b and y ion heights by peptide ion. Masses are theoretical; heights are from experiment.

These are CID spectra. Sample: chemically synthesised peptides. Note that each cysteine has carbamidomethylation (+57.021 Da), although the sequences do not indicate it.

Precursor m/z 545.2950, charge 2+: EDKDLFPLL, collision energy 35
> pk 245.186 60 y2
> pk 342.239 729 y3
> pk 423.260 320 y7^2
> pk 479.748 300 b8^2
> pk 480.774 240 y8^2
> pk 488.199 70 b4
> pk 489.307 370 y4
> pk 601.283 220 b5
> pk 602.391 60 y5
> pk 717.418 20 y6
> pk 748.351 999 b6
> pk 845.513 120 y7
> pk 958.488 160 b8

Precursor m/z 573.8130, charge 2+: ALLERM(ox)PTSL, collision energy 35
> pk 185.128 90 b2
> pk 219.134 120 y2
> pk 292.182 10 b5^2
> pk 298.213 80 b3
> pk 320.182 30 y3
> pk 360.689 50 y6^2
> pk 414.226 40 b7^2
> pk 417.234 400 y4
> pk 425.210 40 y7^2
> pk 427.255 120 b4
> pk 464.750 210 b8^2
> pk 481.752 999 y8^2
> pk 508.266 539 b9^2
> pk 538.294 190 y9^2
> pk 564.270 739 y5
> pk 583.356 120 b5
> pk 720.371 300 y6
> pk 730.392 639 b6
> pk 827.444 40 b7
> pk 849.413 360 y7
> pk 928.492 410 b8
> pk 962.498 280 y8
> pk 1015.524 40 b9

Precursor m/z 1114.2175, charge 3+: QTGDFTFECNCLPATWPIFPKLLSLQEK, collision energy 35
> pk 404.214 10 y3
> pk 517.298 10 y4
> pk 528.327 60 y9^2
> pk 549.230 20 b5
> pk 601.861 70 y10^2
> pk 604.330 50 y5
> pk 650.278 10 b6
> pk 706.929 629 y12^2
> pk 717.414 50 y6
> pk 797.346 20 b7
> pk 799.969 90 y13^2
> pk 830.498 50 y7
> pk 850.493 90 y14^2
> pk 886.011 20 y15^2
> pk 926.389 60 b8
> pk 934.538 999 y16^2
> pk 958.593 40 y8
> pk 991.080 210 y17^2
> pk 1055.646 260 y9
> pk 1071.095 190 y18^2
> pk 1086.420 50 b9
> pk 1128.116 70 y19^2
> pk 1200.463 70 b10
> pk 1202.714 100 y10
> pk 1208.132 500 y20^2
> pk 1272.653 569 y21^2
> pk 1312.619 20 b22^2
> pk 1315.798 30 y11
> pk 1346.187 440 y22^2
> pk 1360.493 30 b11
> pk 1369.161 20 b23^2
> pk 1396.711 300 y23^2
> pk 1412.851 360 y12
> pk 1470.245 140 y24^2
> pk 1473.577 70 b12
> pk 1527.759 30 y25^2
> pk 1556.270 220 y26^2
> pk 1570.630 10 b13
> pk 1597.770 20 b27^2
> pk 1598.930 70 y13
> pk 1606.793 10 y27^2
> pk 1641.667 10 b14
> pk 1699.978 20 y14
> pk 1868.068 40 y16
> pk 1928.794 30 b16

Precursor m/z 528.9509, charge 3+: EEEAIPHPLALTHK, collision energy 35
> pk 459.172 60 b4
> pk 498.303 30 y4
> pk 507.298 999 y9^2
> pk 563.840 649 y10^2
> pk 599.359 140 y11^2
> pk 663.880 80 y12^2
> pk 779.477 20 y7

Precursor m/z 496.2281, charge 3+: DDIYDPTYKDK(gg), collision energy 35
> pk 231.061 140 b2
> pk 261.156 40 y1
> pk 344.145 210 b3
> pk 376.183 60 y2
> pk 384.698 20 y5^2
> pk 433.224 430 y6^2
> pk 490.738 10 y7^2
> pk 504.278 30 y3
> pk 507.209 30 b4
> pk 556.251 10 b9^2
> pk 572.269 999 y8^2
> pk 613.764 30 b10^2
> pk 622.235 50 b5
> pk 628.812 460 y9^2
> pk 667.341 40 y4
> pk 686.325 30 y10^2
> pk 768.389 20 y5
> pk 865.441 60 y6
> pk 980.468 10 y7